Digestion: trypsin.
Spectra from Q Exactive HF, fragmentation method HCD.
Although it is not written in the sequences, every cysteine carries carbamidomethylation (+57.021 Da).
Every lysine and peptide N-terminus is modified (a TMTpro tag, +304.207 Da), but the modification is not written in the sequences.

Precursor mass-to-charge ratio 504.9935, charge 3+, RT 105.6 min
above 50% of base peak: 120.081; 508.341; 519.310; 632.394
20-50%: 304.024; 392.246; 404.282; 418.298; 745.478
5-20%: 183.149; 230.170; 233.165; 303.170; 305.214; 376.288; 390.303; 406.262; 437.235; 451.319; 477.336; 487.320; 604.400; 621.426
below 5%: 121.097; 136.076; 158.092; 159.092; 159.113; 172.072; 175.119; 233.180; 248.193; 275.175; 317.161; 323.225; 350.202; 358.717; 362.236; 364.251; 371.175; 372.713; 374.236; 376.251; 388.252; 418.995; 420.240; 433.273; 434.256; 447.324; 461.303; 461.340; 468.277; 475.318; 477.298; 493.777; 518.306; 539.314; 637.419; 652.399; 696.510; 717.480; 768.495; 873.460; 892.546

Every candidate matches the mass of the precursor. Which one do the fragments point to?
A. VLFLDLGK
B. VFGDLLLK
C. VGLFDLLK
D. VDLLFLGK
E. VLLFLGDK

VDLLFLGK, listed as D. Matches (b and y ions) = 5 for A, 2 for B, 3 for C, 9 for D and 2 for E.

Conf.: confident, 99%
Assigned peaks:
mz,ion
120.081,Imm-F
305.214,intact tag
376.288,a(1)
404.282,b(1)
451.319,y(1)
508.341,y(2)
519.310,b(2)
604.400,a(3)
621.426,y(3)
632.394,b(3)
717.480,a(4)
745.478,b(4)
768.495,y(4)
892.546,b(5)